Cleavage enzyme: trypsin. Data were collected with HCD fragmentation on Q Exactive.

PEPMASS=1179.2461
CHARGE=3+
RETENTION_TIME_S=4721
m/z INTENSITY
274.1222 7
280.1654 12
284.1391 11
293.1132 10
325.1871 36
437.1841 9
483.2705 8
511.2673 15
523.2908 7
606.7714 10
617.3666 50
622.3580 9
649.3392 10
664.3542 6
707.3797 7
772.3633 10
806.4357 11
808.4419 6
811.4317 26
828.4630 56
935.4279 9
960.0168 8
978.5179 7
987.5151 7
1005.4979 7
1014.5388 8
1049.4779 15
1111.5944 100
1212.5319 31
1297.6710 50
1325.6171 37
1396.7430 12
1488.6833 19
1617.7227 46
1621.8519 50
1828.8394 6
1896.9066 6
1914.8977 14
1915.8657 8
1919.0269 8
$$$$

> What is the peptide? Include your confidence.
YIETHQYNYIYEPSLPQVWPWPNPPYIK (high)

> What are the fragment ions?
284.1391: int WP | 293.1132: int YE | 325.1871: int PQV | 511.2673: int PQVW | 523.2908: int PSLPQ | 606.7714: b9++ | 617.3666: y5 | 622.3580: int PSLPQV | 649.3392: y10++ | 772.3633: b6 | 811.4317: y13++ | 828.4630: y7 | 935.4279: b7 | 960.0168: y16++ | 1014.5388: y8 | 1049.4779: b8 | 1111.5944: y9 | 1212.5319: b9 | 1297.6710: y10 | 1325.6171: b10 | 1396.7430: y11 | 1488.6833: b11 | 1617.7227: b12 | 1621.8519: y13 | 1914.8977: b15 | 1919.0269: y16

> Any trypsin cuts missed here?
The peptide contains none.

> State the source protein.
Malic enzyme (PSYICH_LOCUS2611, A0A9P0CCI7), residues 575 to 602.

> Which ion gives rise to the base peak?
Ion: y9. m/z: 1111.5944. Corresponds to the last 9 residues (PWPNPPYIK), charge 1+.

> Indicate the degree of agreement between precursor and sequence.
The theoretical m/z is 1179.2502, which gives an error of -3.5 ppm.